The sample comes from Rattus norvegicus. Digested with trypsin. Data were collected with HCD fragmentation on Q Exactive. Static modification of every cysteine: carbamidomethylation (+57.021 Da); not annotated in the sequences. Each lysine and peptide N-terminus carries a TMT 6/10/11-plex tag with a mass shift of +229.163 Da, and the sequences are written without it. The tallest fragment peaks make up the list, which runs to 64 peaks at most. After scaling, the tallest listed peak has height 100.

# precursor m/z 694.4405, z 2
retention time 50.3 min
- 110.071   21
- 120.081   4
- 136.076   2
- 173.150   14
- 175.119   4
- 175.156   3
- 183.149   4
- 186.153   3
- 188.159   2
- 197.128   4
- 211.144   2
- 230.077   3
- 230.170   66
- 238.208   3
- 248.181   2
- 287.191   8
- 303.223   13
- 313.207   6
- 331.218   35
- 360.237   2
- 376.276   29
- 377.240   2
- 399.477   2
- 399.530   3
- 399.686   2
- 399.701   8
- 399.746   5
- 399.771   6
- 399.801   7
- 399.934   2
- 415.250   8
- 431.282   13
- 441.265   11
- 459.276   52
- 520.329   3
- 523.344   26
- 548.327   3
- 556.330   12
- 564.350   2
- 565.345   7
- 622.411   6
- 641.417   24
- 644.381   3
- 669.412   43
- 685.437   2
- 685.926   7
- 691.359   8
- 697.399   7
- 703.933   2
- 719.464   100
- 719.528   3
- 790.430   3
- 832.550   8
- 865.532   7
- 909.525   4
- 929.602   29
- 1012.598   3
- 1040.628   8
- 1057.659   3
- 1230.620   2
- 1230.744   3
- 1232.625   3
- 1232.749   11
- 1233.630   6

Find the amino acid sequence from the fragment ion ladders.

Neutral precursor mass: 1386.866 Da, from m/z 694.4405 at charge 2+.

From the C-terminus, the y series, with water plus one proton (19.018) as its origin:
y1 376.276: +357.258 = K(+229.16)
y2 523.344: +147.068 = F
y3 622.411: +99.067 = V
y4 719.464: +97.053 = P
y5 832.550: +113.086 = L/I
y6 929.602: +97.052 = P
y7 1057.659: +128.057 = Q
Spacing between the final y ion and MH+: 330.21 = T with the terminal +229.16

b series read N-terminus first; origin at a proton (1.007):
b1 331.218: +330.211 = T with the terminal +229.16
b2 459.276: +128.058 = Q
b3 556.330: +97.054 = P
b4 669.412: +113.082 = L/I
b6 865.532: +196.120 = a gap that could be P + V
b7 1012.598: +147.066 = F
Final b -> MH+ less water: 357.27 = K(+229.16)

Matched to TQPIPVFK, 1386.864 Da calc. The mass differences alone cannot distinguish L from I.

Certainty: confident, 99%
Peak labels: 376.276 is y1, 523.344 is y2, 622.411 is y3, 719.464 is y4, 360.237 is y4²⁺, 832.550 is y5, 929.602 is y6, 1057.659 is y7, 331.218 is b1, 459.276 is b2, 556.330 is b3, 669.412 is b4, 865.532 is b6, 1012.598 is b7, 1040.628 is y7-NH3, 441.265 is b2-H2O, 303.223 is a1, 431.282 is a2, 641.417 is a4, 685.437 is prec-H2O²⁺, 685.926 is prec-NH3²⁺, 183.149 is PI-CO internal, 197.128 is PV internal, 211.144 is PI internal, 120.081 is imm F, 230.170 is cleaved tag